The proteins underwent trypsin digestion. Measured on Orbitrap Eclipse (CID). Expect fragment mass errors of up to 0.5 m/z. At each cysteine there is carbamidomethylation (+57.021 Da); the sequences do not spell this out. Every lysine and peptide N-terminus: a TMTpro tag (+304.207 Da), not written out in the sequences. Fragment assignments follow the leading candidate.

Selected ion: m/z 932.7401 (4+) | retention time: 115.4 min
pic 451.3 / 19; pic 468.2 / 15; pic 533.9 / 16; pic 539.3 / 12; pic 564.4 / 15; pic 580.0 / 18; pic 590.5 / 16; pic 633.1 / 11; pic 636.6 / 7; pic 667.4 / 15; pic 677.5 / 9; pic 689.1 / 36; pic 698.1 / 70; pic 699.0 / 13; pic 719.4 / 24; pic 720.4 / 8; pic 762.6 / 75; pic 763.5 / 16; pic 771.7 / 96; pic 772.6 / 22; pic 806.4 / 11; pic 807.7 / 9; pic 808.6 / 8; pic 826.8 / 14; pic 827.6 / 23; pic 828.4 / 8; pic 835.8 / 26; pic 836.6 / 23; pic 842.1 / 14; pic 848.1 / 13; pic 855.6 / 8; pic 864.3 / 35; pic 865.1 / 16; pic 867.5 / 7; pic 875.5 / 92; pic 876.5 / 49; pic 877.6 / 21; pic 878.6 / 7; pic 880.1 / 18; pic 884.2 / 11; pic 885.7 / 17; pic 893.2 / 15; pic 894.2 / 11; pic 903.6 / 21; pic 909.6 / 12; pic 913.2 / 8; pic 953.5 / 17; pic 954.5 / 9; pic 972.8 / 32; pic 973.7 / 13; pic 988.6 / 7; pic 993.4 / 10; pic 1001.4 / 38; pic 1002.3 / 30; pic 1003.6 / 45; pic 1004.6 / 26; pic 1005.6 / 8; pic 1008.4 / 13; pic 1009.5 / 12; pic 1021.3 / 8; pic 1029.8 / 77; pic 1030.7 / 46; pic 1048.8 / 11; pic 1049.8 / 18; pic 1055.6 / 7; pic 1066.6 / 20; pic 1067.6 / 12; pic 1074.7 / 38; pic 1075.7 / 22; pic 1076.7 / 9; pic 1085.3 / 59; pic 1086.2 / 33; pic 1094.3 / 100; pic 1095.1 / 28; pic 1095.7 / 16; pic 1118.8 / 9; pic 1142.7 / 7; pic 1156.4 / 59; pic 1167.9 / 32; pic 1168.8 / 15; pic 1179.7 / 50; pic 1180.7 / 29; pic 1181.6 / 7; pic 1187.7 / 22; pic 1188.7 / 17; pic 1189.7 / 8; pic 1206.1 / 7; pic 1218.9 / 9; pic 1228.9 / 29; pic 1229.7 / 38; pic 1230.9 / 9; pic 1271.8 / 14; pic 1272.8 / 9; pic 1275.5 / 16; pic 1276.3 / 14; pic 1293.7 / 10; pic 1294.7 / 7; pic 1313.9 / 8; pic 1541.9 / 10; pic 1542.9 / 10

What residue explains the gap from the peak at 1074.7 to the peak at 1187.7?
Between the peaks lies a gap of 113.0, matching leucine or isoleucine (L/I), for which the residue mass is 113.1.

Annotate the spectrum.
451.3: y3+ +YLR, 564.4: y4+ +L, 677.5: y5+ +L, 875.5: y7+ +PT, 1003.6: y8+ +Q, 1074.7: y9+ +A, 1187.7: y10+ +L, 864.3: y16++, 972.8: y18++ +GC, 1167.9: y22++, 1275.5: y24++ +NT, 719.4: b4+, 806.4: b5+ +S, 953.5: b6+ +F, 1066.6: b7+ +L, 1179.7: b8+ +I, 1293.7: b9+ +N, 1142.7: b19++, 771.7: y14++ or b11++, 1001.4: y19++ or b16++, 1029.8: y20++ or b17++, 1085.3: b18-H2O++ or y21-H2O++, 1094.3: y21++ or b18++, 1541.9: y14+ or b11+, 720.4: b4+ isotope, 876.5: y7+ isotope, 954.5: b6+ isotope, 1004.6: y8+ isotope, 1067.6: b7+ isotope, 1075.7: y9+ isotope, 1180.7: b8+ isotope, 1188.7: y10+ isotope, 1294.7: b9+ isotope

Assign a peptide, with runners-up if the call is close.
- EEGVSFLINTFEGGGCGQPSGILAQPTLLYLR | 99%